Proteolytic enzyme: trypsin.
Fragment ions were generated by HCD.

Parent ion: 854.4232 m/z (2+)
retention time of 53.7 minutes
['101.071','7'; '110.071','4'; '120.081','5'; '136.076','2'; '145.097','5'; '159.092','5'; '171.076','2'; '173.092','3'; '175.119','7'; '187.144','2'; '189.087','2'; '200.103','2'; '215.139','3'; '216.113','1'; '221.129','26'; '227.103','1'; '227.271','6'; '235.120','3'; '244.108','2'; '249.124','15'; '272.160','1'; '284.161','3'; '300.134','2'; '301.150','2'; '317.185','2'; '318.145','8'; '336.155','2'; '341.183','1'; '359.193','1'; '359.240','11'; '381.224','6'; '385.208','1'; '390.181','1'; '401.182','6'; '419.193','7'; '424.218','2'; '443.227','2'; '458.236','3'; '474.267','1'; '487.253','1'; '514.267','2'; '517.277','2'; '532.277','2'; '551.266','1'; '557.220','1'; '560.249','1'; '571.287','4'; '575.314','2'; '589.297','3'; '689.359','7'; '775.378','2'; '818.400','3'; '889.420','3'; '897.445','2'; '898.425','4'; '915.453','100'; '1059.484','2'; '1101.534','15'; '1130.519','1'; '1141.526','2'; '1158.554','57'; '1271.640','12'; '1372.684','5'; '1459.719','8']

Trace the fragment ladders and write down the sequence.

The precursor m/z of 854.4232 at charge 2+ translates to a neutral mass of 1706.832 Da.

y series, read from the C-terminus, beginning at water plus a proton (19.018):
y1 175.119: +156.101 = R
y3 359.240: +184.121 = a gap that fits A + L/I (order open)
y4 474.267: +115.027 = D
y5 575.314: +101.047 = T
y6 689.359: +114.045 = N
y7 818.400: +129.041 = E
y8 915.453: +97.053 = P
y9 1101.534: +186.081 = W
y10 1158.554: +57.020 = G
y11 1271.640: +113.086 = L/I
y12 1372.684: +101.044 = T
y13 1459.719: +87.035 = S
What remains between the final y ion and the whole peptide (MH+)? 248.12 = a gap that fits F + T (order open)

b-ion series, N-terminus onward, starting at 1.007 (a proton):
b2 249.124: +248.117 = a gap that fits F + T (order open)
b3 336.155: +87.031 = S

That gives {248.117}STLGWPENTD{184.121}R; these steps do not settle the rest. I and L are not distinguished.

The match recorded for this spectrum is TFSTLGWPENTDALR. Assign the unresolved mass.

TF weighs 248.116, for the gap of 248.117.
AL weighs 184.121, for the gap of 184.121.
Peptide mass: 1706.826 Da (calculated).

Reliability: almost certain
Marked peaks: 175.119 [y1] | 359.240 [y3] | 474.267 [y4] | 575.314 [y5] | 689.359 [y6] | 818.400 [y7] | 915.453 [y8] | 1101.534 [y9] | 551.266 [y9^2+] | 1158.554 [y10] | 1271.640 [y11] | 1372.684 [y12] | 1459.719 [y13] | 249.124 [b2] | 336.155 [b3] | 897.445 [y8-H2O] | 898.425 [y8-NH3] | 1141.526 [y10-NH3] | 318.145 [b3-H2O] | 419.193 [b4-H2O] | 532.277 [b5-H2O] | 589.297 [b6-H2O] | 775.378 [b7-H2O] | 221.129 [a2] | 171.076 [internal ST-H2O] | 187.144 [internal TL-CO] | 189.087 [internal ST] | 215.139 [internal TL] | 216.113 [internal GW-CO] | 227.103 [internal PE] | 244.108 [internal GW] | 272.160 [internal TLG] | 359.193 [internal STLG] | 557.220 [internal PENTD] | 120.081 [imm(F)] | 159.092 [imm(W)]